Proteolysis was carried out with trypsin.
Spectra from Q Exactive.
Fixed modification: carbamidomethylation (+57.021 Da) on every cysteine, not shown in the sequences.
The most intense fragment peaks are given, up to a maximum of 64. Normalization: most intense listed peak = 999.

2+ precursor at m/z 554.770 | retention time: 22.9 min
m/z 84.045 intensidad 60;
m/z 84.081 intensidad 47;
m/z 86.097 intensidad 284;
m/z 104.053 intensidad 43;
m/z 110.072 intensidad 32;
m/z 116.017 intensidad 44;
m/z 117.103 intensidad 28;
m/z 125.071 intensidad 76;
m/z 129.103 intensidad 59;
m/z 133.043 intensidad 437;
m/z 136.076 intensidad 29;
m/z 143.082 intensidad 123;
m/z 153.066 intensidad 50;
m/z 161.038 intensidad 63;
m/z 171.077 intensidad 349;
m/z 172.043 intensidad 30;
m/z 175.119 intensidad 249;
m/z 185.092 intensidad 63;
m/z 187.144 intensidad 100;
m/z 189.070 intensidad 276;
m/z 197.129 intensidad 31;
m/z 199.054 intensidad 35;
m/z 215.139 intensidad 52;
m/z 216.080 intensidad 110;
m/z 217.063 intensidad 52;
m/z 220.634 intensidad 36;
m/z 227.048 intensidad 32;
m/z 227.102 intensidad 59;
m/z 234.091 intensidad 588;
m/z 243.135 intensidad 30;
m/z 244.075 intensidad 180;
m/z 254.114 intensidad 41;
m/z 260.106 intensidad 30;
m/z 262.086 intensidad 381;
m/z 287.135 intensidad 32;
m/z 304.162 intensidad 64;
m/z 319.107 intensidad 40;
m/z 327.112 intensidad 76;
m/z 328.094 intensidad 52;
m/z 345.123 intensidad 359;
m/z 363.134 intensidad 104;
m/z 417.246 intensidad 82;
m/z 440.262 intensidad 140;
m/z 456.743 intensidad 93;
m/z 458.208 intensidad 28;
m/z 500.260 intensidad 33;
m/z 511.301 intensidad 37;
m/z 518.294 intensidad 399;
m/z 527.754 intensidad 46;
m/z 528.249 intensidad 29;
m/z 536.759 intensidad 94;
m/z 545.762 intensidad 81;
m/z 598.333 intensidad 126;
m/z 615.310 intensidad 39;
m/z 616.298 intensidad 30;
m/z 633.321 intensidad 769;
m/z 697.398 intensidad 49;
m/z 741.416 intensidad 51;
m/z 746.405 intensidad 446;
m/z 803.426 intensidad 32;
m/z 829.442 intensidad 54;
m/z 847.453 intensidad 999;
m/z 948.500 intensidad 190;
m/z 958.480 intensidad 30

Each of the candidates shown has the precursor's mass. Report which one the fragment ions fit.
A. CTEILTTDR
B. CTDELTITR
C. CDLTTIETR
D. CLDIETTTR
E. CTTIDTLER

Pick E, CTTIDTLER.

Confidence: 0.99
Marked peaks:
y7 847.453
y5 633.321
a2 234.091
y6 746.405
a1 133.043
y4 518.294
b2 262.086
b3-H2O 345.123
Imm-L/I 86.097
y1 175.119
y8 948.500
b2-H2O 244.075
b3 363.134
int(TI-CO) 187.144
y3 417.246
precursor-H2O^2 545.762
y2 304.162
Imm-E-H2O 84.045
y7-H2O 829.442
int(TI) 215.139
y5-H2O 615.310
y2-NH3 287.135
int(TI-H2O) 197.129
int(LE) 243.135
y5-NH3 616.298
b4-H2O 458.208